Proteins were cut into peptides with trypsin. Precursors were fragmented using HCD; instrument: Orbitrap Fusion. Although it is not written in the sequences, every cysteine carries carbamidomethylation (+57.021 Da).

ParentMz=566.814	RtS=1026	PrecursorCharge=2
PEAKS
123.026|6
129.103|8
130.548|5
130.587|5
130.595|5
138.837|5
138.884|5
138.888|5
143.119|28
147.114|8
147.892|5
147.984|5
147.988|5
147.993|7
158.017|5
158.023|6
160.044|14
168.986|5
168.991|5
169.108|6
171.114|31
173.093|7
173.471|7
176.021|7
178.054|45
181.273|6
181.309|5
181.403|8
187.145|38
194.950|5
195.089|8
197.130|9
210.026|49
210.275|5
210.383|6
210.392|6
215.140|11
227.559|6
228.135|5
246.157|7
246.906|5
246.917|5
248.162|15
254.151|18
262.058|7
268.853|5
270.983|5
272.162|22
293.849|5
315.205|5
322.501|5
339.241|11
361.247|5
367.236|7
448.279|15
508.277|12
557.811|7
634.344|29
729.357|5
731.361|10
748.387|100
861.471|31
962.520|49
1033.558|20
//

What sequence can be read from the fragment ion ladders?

Given a precursor m/z of 566.814 and a charge of 2+, the neutral mass equals 1131.613 Da.

y ladder, starting at 19.018 for water plus a proton, read from the C-terminus:
y1 147.114: +128.096 = K
y2 248.162: +101.048 = T
y3 361.247: +113.085 = L/I
y4 448.279: +87.032 = S
y 634.344: +186.065 = a gap, perhaps W, or A + D, or E + G
y 748.387: +114.043 = N
y 861.471: +113.084 = L/I
y 962.520: +101.049 = T
y 1033.558: +71.038 = A
Remainder from the last y ion to MH+: 99.06 = V

b series from the N-terminal end, starting value H+ (1.007):
b2 171.114: +170.107 = a gap, perhaps A + V, or G + L/I
b3 272.162: +101.048 = T

So far the sequence reads VATLN<186.065>SLTK, with masses in place of the unread parts. L is written for L/I.

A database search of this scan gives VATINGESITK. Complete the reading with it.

- GE: calculated 186.064, observed 186.065
The peptide's calculated mass is 1131.614 Da.

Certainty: 99%
Interpreted peaks: 748.387 (y7), 962.520 (y9), 187.145 (int TI-CO), 171.114 (b2), 861.471 (y8), 634.344 (y6), 143.119 (a2), 272.162 (b3), 1033.558 (y10), 254.151 (b3-H2O), 448.279 (y4), 248.162 (y2), 508.277 (y10-H2O 2+), 215.140 (int TI), 731.361 (y7-NH3), 197.130 (int TI-H2O), 129.103 (y1-H2O), 147.114 (y1), 173.093 (int AT), 367.236 (b4-H2O), 557.811 (p-H2O 2+), 361.247 (y3), 228.135 (int IN)